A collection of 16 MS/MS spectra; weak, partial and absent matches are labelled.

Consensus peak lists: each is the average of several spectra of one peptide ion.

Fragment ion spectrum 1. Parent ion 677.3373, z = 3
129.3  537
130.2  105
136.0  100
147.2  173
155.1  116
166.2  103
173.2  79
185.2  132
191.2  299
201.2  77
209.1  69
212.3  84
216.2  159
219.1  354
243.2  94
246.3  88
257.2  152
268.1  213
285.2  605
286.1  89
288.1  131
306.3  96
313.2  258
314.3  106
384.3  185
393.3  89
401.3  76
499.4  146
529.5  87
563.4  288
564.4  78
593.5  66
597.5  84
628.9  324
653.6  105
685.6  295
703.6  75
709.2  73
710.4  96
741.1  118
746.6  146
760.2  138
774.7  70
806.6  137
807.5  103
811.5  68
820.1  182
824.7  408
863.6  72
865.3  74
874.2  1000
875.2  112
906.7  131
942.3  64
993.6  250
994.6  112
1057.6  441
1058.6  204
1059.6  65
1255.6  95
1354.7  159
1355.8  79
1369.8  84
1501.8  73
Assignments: y1-H2O (129.3), imm Y (136.0), y1 (147.2), a2 (191.2), b2-H2O (201.2), b2 (219.1), b3-H2O (288.1), b3 (306.3), b4-H2O (401.3), y9++ (529.5), y5 (563.4), y5 iso1 (564.4), y10++ (593.5), y12++ (685.6), y6 (710.4), y13-H2O++ (741.1), y14++ (806.6), y16++ (906.7), y9 (1057.6), y9 iso1 (1058.6), y11-NH3 (1255.6), y12 (1369.8)
Assignment: M(ox)ASILEPSKPSYFPAM(ox)TK, 0.99
Modified residues: oxidation on M1 and oxidation on M16
Explained intensity: 37%

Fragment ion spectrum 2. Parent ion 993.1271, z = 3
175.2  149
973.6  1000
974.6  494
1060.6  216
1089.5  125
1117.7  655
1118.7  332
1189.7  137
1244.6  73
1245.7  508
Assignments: y1 (175.2), y9 (973.6), y9 iso1 (974.6), y10 (1060.6), y11 (1117.7), y11 iso1 (1118.7), b11 (1244.6), y13 (1245.7)
Assignment: M(ox)VALFDHEEVGSDSAQGAGSPAMLDALSR, 0.60

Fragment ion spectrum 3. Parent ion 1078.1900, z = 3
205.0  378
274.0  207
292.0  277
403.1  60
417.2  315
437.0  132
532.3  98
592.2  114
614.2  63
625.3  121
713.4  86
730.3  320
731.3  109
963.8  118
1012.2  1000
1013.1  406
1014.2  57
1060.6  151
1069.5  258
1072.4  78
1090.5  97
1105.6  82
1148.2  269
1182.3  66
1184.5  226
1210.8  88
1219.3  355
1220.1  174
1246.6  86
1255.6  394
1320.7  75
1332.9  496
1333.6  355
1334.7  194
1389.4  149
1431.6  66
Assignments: b2 (205.0), b3-H2O (274.0), b3 (292.0), y4 (417.2), b4-H2O (437.0), y5 (532.3), b6 (625.3), y18+++ or y7-NH3 (713.4), y7 (730.3), y7 iso1 (731.3), y16++ (963.8), y17++ (1012.2), y18-H2O++ (1060.6), y18++ (1069.5), precursor-H2O+++ (1072.4), y21++ (1184.5), y22-H2O++ (1210.8), y22++ (1219.3), y23++ (1255.6), y25++ (1332.9), y12 (1431.6)
Assignment: M(ox)GSYLGVAAASAN(deam)PPHFIHLC(cam)YKPTDGNVK, 0.99
Modified residues: oxidation on M1, deamidation on N13 and carbamidomethylation on C21
Explained intensity: 70%

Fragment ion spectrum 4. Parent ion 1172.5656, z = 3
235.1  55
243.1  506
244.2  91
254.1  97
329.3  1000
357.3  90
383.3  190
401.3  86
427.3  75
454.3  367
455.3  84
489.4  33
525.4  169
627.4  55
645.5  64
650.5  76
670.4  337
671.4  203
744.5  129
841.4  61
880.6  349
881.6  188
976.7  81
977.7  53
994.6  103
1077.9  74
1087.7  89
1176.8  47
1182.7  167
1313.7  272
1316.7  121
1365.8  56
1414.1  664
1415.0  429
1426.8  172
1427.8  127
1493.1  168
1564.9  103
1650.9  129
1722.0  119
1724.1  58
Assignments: b2 (243.1), y3 (329.3), a4 (357.3), y4-NH3 (427.3), y6 (670.4), y8 (880.6), y8 iso1 (881.6), y18++ or y9-H2O (976.7), y9 (994.6), y20++ (1077.9), y11 (1182.7), y12 (1313.7), y26++ (1414.1), y13 (1426.8), y13 iso1 (1427.8), y28++ (1493.1), b15 (1564.9), y15 (1650.9), y16 (1722.0)
Assignment: LEAAFSAPVLEAYAMTEASHLMTSNPLPEDGPR, 0.90
Modified residues: none
Explained intensity: 64%

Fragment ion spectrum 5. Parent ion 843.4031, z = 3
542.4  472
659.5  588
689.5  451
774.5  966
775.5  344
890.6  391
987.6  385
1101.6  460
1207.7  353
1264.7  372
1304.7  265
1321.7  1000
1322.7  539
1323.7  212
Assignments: b6 (542.4), y6 (659.5), b7 (689.5), y7 (774.5), y7 iso1 (775.5), b9 (890.6), y9 (987.6), y10 (1101.6), b12 (1207.7), y11 (1264.7), y12-NH3 (1304.7), y12 (1321.7), y12 iso1 (1322.7)
Assignment: RAGGTVFSNM(ox)AVGYNNVDVEAANR, 0.90
Modified residues: oxidation on M10
Explained intensity: 97%

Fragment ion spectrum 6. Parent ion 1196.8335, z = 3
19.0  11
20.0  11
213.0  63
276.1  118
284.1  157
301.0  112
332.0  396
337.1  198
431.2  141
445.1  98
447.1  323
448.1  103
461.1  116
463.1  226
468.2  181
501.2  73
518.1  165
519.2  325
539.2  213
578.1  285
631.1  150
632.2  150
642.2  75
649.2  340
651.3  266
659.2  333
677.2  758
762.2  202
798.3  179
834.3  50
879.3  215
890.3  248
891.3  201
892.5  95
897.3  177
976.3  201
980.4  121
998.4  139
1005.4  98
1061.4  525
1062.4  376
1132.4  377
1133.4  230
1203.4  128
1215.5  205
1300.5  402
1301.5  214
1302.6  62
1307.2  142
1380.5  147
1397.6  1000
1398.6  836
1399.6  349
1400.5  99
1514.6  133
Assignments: y2 (276.1), b8++ (431.2), b4-H2O (445.1), b4 (463.1), y4-H2O (501.2), y4 (519.2), b5 (578.1), y13-H2O++ (642.2), a6 (649.2), y13++ (651.3), b6-H2O (659.2), b6 (677.2), y6 (762.2), y8 (890.3), b9 (976.3), y9 (1005.4), y10 (1062.4), y11 (1133.4), b12 (1215.5), y13 (1301.5), y13 iso1 (1302.6), y26++ (1307.2), y14-H2O (1380.5), y14 (1398.6), y14 iso1 (1399.6)
Assignment: MDTDDVPSDPAAGSDVTMQEQPPAAGN(deam)GAQDNEEK, 0.80

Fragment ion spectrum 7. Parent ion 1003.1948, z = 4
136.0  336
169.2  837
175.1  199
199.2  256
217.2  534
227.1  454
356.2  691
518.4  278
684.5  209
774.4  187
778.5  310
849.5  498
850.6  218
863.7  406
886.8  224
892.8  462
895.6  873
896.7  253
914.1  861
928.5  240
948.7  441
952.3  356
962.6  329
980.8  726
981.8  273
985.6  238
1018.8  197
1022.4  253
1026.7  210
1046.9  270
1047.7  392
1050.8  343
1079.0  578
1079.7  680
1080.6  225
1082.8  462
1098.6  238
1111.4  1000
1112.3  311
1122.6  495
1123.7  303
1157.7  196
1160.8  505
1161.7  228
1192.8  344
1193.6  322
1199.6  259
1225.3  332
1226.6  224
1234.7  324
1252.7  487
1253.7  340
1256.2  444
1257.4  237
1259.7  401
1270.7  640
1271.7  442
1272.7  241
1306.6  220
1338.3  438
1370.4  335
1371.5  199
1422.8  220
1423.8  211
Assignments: imm Y (136.0), y1 (175.1), a2 (217.2), y4 (518.4), b7-H2O (774.4), y6 (778.5), y7 (849.5), y7 iso1 (850.6), b16++ or y14++ (895.6), y23+++ (914.1), b18++ or y15++ (952.3), y8 (962.6), y16++ (980.8), y18++ (1082.8), y9 (1122.6), y9 iso1 (1123.7), y20++ (1192.8), y33+++ (1256.2), y10 (1259.7), y23++ (1370.4), y11 (1422.8), y11 iso1 (1423.8)
Assignment: LMGDFN(deam)LHGLTAPEEYGGM(ox)GLGYM(ox)YHC(cam)IAMEEITR, 0.98
Modified residues: deamidation on N6, oxidation on M19, oxidation on M24 and carbamidomethylation on C27
Explained intensity: 37%

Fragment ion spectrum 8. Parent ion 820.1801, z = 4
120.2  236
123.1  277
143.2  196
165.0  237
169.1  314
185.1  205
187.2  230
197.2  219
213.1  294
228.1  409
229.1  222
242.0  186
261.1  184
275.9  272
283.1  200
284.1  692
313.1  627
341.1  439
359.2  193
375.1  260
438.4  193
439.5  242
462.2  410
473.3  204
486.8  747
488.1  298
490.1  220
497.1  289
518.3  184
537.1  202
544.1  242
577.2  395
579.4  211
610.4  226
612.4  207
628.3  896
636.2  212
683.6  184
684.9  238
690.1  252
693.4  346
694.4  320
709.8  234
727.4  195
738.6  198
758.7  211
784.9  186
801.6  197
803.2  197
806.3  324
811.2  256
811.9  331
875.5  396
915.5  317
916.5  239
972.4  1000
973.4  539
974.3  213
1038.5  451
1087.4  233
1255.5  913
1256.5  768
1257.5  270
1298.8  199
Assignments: a2 (143.2), b3 (228.1), b4 (341.1), y3 (375.1), y8++ or b5 (438.4), y4 (462.2), y9++ (486.8), y5 (577.2), y12++ (628.3), y13++ (684.9), b8 (693.4), b9 (806.3), y8 (875.5), y9 (972.4), y9 iso1 (973.4), y10 (1087.4), y12 (1255.5), y12 iso1 (1256.5)
Assignment: LGGIPVGVIAVETQTVM(ox)Q(deam)VIPADPGQLDSAER, 0.50 or LGGIPVGVIAVETQ(deam)TVM(ox)QVIPADPGQLDSAER, 0.50

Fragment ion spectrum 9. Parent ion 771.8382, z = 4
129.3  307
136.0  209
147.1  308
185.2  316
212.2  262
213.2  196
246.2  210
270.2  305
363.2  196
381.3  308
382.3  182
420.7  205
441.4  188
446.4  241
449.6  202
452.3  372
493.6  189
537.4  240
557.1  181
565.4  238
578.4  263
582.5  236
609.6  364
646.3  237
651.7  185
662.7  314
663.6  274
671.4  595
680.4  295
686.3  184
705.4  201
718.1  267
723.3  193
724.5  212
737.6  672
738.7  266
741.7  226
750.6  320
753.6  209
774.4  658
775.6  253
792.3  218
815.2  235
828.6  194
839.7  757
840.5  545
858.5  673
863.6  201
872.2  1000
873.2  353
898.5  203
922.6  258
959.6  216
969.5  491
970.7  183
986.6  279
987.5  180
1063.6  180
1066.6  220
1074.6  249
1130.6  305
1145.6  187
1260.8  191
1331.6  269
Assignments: y1 (147.1), y2 (246.2), b3-H2O (363.2), b3 (381.3), y4 (446.4), b4 (452.3), a5 or y9++ (537.4), b5 (565.4), y5 (609.6), y12++ or b20+++ (671.4), b6 (680.4), y6 (724.5), y22+++ (753.6), b16++ (815.2), y7 (839.7), y16++ or b17-H2O++ (863.6), b8 (898.5), b9 (969.5), b9 iso1 (970.7), y8 (986.6), y8 iso1 (987.5), b10 (1066.6), y10 (1130.6), y24++ (1260.8)
Assignment: NEHALDM(ox)AAPVHGN(deam)PGDPNGSM(ox)DDYSLVK, 0.50 or NEHALDM(ox)AAPVHGNPGDPN(deam)GSM(ox)DDYSLVK, 0.45

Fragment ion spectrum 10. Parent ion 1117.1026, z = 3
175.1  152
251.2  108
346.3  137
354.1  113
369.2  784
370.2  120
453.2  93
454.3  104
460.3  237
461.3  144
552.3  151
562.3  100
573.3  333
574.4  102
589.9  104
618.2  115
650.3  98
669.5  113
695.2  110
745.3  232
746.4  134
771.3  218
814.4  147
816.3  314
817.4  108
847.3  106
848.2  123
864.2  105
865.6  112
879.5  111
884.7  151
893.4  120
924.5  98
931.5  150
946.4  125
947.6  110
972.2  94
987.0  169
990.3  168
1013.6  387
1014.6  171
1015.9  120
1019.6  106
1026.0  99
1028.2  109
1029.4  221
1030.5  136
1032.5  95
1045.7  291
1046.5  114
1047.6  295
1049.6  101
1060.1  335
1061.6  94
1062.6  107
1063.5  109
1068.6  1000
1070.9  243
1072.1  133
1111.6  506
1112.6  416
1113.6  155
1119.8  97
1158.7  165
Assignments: y1 (175.1), b2 (251.2), y3 (346.3), y4 (460.3), y5 (573.3), y5 iso1 (574.4), b5 (618.2), y7 (745.3), y7 iso1 (746.4), y8 (816.3), y8 iso1 (817.4), b7 or y16++ (847.3), y9 (931.5), b8 (946.4), b20-H3PO4++ (1047.6), b9 (1061.6), y11 (1158.7)
Assignment: LHDDHNDVDNAS(ph)EGGSM(ox)AN(deam)DLNDAGDINNGR, 0.30 or LHDDHNDVDNASEGGS(ph)M(ox)AN(deam)DLNDAGDINNGR, 0.25 or LHDDHNDVDN(deam)ASEGGS(ph)M(ox)ANDLNDAGDINNGR, 0.20 or LHDDHN(deam)DVDNASEGGS(ph)M(ox)ANDLNDAGDINNGR, 0.15

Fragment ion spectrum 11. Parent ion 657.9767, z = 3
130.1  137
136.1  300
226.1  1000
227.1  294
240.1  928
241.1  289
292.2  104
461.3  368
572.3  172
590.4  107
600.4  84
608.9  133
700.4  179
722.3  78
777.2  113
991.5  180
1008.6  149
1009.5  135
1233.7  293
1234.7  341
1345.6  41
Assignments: imm Y (136.1), b2-H2O (240.1), y4 (461.3), y5-NH3 (572.3), y6-NH3 (700.4), b6-NH3 (722.3), y8-NH3 (991.5), y8 (1008.6), y10 (1233.7)
Assignment: QQ(deam)QPQQPQQYQQGQEK, 0.20 or QQQ(deam)PQQPQQYQQGQEK, 0.05 or Q(deam)QQPQQPQQYQQGQEK, 0.05 or QQQPQ(deam)QPQQYQQGQEK, 0.05

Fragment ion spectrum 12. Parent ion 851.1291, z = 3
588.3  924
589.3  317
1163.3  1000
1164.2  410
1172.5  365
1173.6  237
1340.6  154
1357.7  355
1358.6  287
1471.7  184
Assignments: y6 (588.3), y6 iso1 (589.3), y23++ (1163.3), y12 (1172.5), y12 iso1 (1173.6), y14-NH3 (1340.6), y14 (1357.7), y14 iso1 (1358.6)
Assignment: LLAELLDEALLNAGNNGNKPSLSGK, 0.60

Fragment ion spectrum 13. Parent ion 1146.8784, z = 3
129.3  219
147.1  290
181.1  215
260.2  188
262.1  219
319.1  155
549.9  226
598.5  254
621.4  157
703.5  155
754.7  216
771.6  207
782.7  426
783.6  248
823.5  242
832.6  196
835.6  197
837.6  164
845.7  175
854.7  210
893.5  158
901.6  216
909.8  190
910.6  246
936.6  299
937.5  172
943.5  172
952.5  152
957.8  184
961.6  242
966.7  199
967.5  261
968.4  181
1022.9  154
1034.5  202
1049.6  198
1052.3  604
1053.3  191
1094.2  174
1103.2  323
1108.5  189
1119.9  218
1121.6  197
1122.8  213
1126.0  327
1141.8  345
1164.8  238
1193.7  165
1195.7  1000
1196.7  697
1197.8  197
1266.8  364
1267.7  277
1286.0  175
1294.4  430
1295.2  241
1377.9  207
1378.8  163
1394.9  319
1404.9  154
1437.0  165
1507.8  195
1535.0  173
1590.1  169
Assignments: y1 (147.1), y2 (260.2), b2 (262.1), b3 (319.1), y9++ (549.9), y10++ (598.5), y6 (703.5), y13++ (754.7), y7 (832.6), b15++ (909.8), y16++ (910.6), y8-H2O (943.5), y8 (961.6), b16++ (966.7), b17++ or b26+++ (1022.9), b19++ (1122.8), y10 (1195.7), y10 iso1 (1196.7), y11 (1266.8), y11 iso1 (1267.7), y22++ (1294.4), y12-NH3 (1377.9), y12-NH3 iso1 (1378.8), y12 (1394.9), y13 (1507.8)
Assignment: NM(ox)GYQNQPEHEQFAQLLQAPHEEAQMIIK, 0.99
Modified residues: oxidation on M2
Explained intensity: 44%

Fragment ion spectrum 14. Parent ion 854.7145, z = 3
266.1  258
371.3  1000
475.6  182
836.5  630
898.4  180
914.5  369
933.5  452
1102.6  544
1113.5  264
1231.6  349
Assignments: y3 (371.3), b10++ (475.6), b9 (836.5), b18++ (898.4), y8-H3PO4 or y18-H3PO4++ (914.5), b10-NH3 (933.5), y10-H3PO4 (1102.6), y9 (1113.5), y11-H3PO4 (1231.6)
Assignment: NAVTHNGAANPSVESTDMIDS(ph)PVR, 0.70 or NAVTHNGAANPSVEST(ph)DMIDSPVR, 0.10 or NAVTHNGAANPSVES(ph)TDMIDSPVR, 0.05

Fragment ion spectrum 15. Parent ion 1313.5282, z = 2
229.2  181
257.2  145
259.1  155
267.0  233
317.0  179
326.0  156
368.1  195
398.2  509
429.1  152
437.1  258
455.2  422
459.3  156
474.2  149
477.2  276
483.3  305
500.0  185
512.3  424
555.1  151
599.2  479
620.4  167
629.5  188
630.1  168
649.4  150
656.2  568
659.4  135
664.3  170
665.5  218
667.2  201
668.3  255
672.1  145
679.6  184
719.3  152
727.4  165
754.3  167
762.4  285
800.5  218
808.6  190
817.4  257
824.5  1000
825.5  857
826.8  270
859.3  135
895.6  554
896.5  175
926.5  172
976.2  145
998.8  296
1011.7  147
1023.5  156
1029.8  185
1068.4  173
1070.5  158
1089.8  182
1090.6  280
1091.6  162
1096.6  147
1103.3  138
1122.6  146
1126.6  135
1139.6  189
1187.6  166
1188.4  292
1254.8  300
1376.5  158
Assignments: a2 (267.0), y4 (398.2), y5 (455.2), y6 (512.3), y7 (599.2), y8 (656.2), y9 (727.4), y10 (824.5), y11 (895.6), y11 iso1 (896.5), b9 (926.5), b11-NH3 (1023.5), y13 (1139.6), y14 (1254.8)
Assignment: MYQ(deam)GAGADMGGSGGMDEDAPAGSGGPGPK, 0.90
Modified residues: deamidation on Q3
Explained intensity: 35%

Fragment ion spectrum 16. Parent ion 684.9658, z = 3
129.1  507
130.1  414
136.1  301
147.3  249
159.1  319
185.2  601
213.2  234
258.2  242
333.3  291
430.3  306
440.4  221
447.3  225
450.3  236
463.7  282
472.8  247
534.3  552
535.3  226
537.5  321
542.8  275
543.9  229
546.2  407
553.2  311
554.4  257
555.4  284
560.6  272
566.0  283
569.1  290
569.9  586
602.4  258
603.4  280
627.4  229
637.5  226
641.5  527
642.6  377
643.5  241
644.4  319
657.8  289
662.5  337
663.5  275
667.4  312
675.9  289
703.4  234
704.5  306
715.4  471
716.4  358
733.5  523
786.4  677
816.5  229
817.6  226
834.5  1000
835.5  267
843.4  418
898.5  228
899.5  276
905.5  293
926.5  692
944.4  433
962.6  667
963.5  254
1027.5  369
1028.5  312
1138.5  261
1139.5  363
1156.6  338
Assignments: y1-H2O (129.1), imm Y (136.1), y1 (147.3), imm W (159.1), y2 (333.3), y3 (447.3), b10++ (472.8), y4 (534.3), y4 iso1 (535.3), b11-H2O++ (537.5), b11++ (546.2), y10++ (555.4), b12-H2O++ (566.0), b6 (644.4), y5 (662.5), b7 (715.4), y6 (733.5), b8 (786.4), y7-H2O (816.5), y7 (834.5), y7 iso1 (835.5), b9 (843.4), y8 (905.5), b10 (944.4), y9 (962.6), y9 iso1 (963.5)
Assignment: N(deam)GYHGNAAGTM(ox)GATAQSNWK, 0.70 or NGYHGN(deam)AAGTM(ox)GATAQSNWK, 0.25

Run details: Species: Zea mays. Fragmentation used: HCD. Fragment masses are of low resolution, good to about 0.5 m/z.